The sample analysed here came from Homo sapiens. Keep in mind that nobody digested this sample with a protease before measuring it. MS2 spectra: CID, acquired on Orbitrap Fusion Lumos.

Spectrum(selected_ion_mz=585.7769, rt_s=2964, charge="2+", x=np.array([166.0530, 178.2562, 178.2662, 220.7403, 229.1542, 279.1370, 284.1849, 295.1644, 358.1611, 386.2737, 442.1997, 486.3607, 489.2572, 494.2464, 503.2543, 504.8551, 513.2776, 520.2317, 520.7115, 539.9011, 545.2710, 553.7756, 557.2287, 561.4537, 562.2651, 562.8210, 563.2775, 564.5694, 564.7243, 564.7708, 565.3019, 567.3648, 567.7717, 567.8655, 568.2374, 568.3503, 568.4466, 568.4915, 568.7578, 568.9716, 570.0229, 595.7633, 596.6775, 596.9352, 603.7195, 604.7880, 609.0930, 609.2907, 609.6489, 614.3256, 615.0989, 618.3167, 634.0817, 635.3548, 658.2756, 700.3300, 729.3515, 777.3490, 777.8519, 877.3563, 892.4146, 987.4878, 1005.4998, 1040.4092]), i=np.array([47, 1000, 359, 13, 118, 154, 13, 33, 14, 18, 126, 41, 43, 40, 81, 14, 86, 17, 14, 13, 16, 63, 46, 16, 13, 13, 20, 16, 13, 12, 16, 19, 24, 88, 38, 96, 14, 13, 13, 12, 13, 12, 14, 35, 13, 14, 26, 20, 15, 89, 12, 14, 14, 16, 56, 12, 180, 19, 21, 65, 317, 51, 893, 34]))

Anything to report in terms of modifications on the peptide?
Yes. On the peptide: oxidation on M10.

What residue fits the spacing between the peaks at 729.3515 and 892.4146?
The step is 163.0631; tyrosine (Y) has residue mass 163.0633 and matches it.

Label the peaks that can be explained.
  166.0530 y1
  279.1370 y2
  442.1997 y3
  557.2287 y4
  658.2756 y5
  513.2776 b5
  614.3256 b6
  729.3515 b7
  892.4146 b8
  1005.4998 b9
  503.2543 b9^2
  987.4878 b9-H2O
  494.2464 b9-H2O^2
  553.7756 prec-CH4SO^2

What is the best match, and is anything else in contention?
AGRDLTDYLM[Oxidation] (prob. 0.99)

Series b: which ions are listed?
b5, b6, b7, b8 and b9.

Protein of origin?
Actin, cytoplasmic 2 (ACTG1, P63261), residues 181 to 190; the same sequence is also encoded elsewhere (other genes: 6).